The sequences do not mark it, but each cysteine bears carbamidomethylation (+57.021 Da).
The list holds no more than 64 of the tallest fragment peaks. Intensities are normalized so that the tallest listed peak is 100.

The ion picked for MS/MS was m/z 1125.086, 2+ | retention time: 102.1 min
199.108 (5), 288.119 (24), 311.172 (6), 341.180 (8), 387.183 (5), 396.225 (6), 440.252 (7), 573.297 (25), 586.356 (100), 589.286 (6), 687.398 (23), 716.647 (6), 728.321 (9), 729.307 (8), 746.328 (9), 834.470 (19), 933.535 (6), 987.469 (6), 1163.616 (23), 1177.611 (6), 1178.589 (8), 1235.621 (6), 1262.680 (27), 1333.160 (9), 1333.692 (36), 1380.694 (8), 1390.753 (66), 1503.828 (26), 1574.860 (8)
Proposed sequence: TGEVSSNALGAVTEVFTPGSVVK (confidence 99%)
Mods: none
Calculated monoisotopic mass: 2248.1587 Da
Share of listed intensity explained: 74%
Bond coverage: 11 of 22
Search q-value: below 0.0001
Protein match: Penicillin-binding protein PBP2B (pbp2b, A0AAX1JZC5)
Position in protein: 377-399
Measured neutral mass: 2248.157 Da
Fragment annotation:
199.108 5 int. TP
288.119 24 b3
311.172 6 ?
341.180 8 int. PGSV
387.183 5 b4
396.225 6 ?
440.252 7 ?
573.297 25 ?
586.356 100 y6
589.286 6 ?
687.398 23 y7
716.647 6 ?
728.321 9 b8-H2O
729.307 8 b8-NH3
746.328 9 b8
834.470 19 y8
933.535 6 y9
987.469 6 b11
1163.616 23 y11
1177.611 6 ?
1178.589 8 ?
1235.621 6 ?
1262.680 27 y12
1333.160 9 ?
1333.692 36 ?
1380.694 8 ?
1390.753 66 y14
1503.828 26 y15
1574.860 8 y16

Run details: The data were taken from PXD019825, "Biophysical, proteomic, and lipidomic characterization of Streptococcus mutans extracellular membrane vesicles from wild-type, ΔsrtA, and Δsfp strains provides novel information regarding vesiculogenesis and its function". The sample analysed here came from Streptococcus mutans serotype C. Experimental condition: material: cytoplasmic membrane; medium: Terleckyj defined medium; genotype: srtA deletion. Digestion was done with trypsin. Instrument | Q Exactive HF.